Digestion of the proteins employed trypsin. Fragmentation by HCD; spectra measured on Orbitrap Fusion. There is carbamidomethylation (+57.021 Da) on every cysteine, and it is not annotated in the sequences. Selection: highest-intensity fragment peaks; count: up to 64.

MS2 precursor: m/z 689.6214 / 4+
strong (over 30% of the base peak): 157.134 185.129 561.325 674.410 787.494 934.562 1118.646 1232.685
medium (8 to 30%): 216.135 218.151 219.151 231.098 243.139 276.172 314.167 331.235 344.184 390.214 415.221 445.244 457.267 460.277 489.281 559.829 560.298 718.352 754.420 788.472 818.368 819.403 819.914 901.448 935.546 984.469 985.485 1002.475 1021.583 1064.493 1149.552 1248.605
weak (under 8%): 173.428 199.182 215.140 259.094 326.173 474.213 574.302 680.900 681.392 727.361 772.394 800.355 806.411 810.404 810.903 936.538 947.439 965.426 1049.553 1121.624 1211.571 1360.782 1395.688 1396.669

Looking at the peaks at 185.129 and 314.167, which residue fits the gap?
A residue mass of 129.043, that of glutamate (E), matches the observed gap of 129.038.

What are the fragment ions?
| m/z | ion |
|---|---|
| 218.15 | y2 +AK |
| 331.24 | y3 +L |
| 460.28 | y4 +E |
| 561.33 | y5 +T |
| 674.41 | y6 +I |
| 787.49 | y7 +L |
| 934.56 | y8 +F |
| 1021.58 | y9 +S |
| 1118.65 | y10 +P |
| 559.83 | y10²⁺ |
| 1232.69 | y11 +N |
| 1360.78 | y12 +K |
| 680.90 | y12²⁺ |
| 754.42 | y13²⁺ +F |
| 1049.55 | y19²⁺ |
| 185.13 | b2 +AL |
| 314.17 | b3 +E |
| 772.39 | b8 |
| 1002.48 | b10 +ET |
| 1149.55 | b11 +F |
| 1248.61 | b12 +V |
| 1395.69 | b13 +F |
| 819.40 | b15²⁺ +KN |
| 984.47 | b10-H2O |
| 810.40 | b15-H2O²⁺ |
| 810.90 | b15-NH3²⁺ |
| 157.13 | a2 |
| 215.14 | internal-IT |
| 216.14 | internal-SK |
| 231.10 | internal-ET |
| 259.09 | internal-EE |
| 276.17 | internal-FK |
| 326.17 | internal-ITE-H2O |
| 344.18 | internal-ITE |
| 390.21 | internal-FKN |
| 415.22 | internal-TELA |
| 445.24 | internal-PSFL |
| 457.27 | internal-LITE |
| 489.28 | internal-VFKN |

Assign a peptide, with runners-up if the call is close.
ALEESKGGETFVFKNPSFLITELAK
Conf.: near certain, 99%

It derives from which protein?
UDP-N-acetylglucosamine 4,6-dehydratase (pseB, D5RFG3), residues 221 to 245.

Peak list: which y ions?
y2, y3, y4, y5, y6, y7, y8, y9, y10, y11, y12, y13 and y19.

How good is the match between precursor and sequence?
Expected m/z 689.6193; deviation +3.1 ppm.

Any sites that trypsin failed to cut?
n = 2; after K6 and K14.